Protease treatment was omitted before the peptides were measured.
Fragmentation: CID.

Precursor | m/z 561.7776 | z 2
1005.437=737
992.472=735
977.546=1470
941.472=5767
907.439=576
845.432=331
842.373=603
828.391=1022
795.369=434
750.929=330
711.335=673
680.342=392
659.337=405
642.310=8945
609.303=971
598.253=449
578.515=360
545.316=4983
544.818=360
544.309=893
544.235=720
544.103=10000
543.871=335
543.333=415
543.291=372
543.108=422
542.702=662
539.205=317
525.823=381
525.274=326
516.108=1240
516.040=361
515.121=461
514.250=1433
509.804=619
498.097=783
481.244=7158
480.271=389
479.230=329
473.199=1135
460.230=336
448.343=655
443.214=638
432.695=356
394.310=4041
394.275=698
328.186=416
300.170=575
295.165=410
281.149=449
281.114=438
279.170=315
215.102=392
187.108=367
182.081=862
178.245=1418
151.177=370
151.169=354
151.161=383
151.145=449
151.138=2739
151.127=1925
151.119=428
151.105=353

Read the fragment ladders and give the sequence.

Charge 2+ and m/z 561.7776 put the neutral mass of the precursor at 1121.541 Da.

y series | from C-terminus | start H2O + H+ (19.018):
y1 182.081: +163.063 = Y
y2 295.165: +113.084 = L/I
y3 481.244: +186.079 = W
y4 609.303: +128.059 = Q
y5 680.342: +71.039 = A
y6 795.369: +115.027 = D
Last y -> MH+ (whole peptide): 327.18 = unidentified residues

b series read N-terminus first; origin at a proton (1.007):
b2 215.102: +214.095 = a gap, perhaps D + V
b3 328.186: +113.084 = L/I
b4 443.214: +115.028 = D
b5 514.250: +71.036 = A
b6 642.310: +128.060 = Q
b7 828.391: +186.081 = W
b8 941.472: +113.081 = L/I
Beyond the last b ion, up to the whole peptide (MH+, less water): 163.07 = Y

Partial sequence: <214.095>LDAQWLY. L is written for L/I.

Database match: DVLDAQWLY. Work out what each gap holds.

DV accounts for the 214.095 gap (calc. 214.095).
Its calculated mass is 1121.539 Da, and the precursor gives 1121.541.

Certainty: secure
Annotated peaks:
ion	m/z
y1	182.081
y2	295.165
y3	481.244
y4	609.303
y5	680.342
y6	795.369
b2	215.102
b3	328.186
b4	443.214
b5	514.250
b6	642.310
b7	828.391
b8	941.472
a2	187.108